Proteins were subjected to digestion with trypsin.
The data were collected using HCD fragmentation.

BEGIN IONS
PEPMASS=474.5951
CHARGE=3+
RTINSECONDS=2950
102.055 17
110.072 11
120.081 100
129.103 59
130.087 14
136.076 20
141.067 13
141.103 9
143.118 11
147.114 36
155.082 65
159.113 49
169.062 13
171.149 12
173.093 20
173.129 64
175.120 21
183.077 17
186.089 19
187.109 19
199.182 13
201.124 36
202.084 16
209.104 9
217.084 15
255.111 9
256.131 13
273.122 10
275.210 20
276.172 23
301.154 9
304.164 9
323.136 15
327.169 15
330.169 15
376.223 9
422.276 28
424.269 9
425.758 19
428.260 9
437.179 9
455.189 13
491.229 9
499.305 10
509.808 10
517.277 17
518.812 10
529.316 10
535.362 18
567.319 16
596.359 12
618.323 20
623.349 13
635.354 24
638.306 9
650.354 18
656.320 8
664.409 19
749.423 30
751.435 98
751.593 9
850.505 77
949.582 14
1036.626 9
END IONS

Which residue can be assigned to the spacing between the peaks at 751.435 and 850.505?
The residue matching the gap of 99.070 is valine (V), residue mass 99.068.

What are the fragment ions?
147.114: y_1 +K; 275.210: y_2 +K; 422.276: y_3 +F; 535.362: y_4 +I; 664.409: y_5 +E; 751.435: y_6 +S; 376.223: y_6++; 850.505: y_7 +V; 425.758: y_7++; 949.582: y_8 +V; 1036.626: y_9 +S; 518.812: y_9++; 129.103: y_1-H2O; 130.087: y_1-NH3; 509.808: y_9-H2O++; 567.319: y_10-NH3++; 183.077: b_2-H2O; 455.189: b_5-H2O; 102.055: a_1; 173.093: a_2; 159.113: internal SV-CO; 186.089: internal AN; 187.109: internal SV; 202.084: internal NS; 217.084: internal SE; 255.111: internal ANS-H2O; 273.122: internal ANS; 276.172: internal FK; 301.154: internal NSV; 330.169: internal SEI; 120.081: Imm-F

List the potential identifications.
1. EAANSVVSEIFKK (prob. 99%)

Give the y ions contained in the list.
y1, y2, y3, y4, y5, y6, y7, y8 and y9.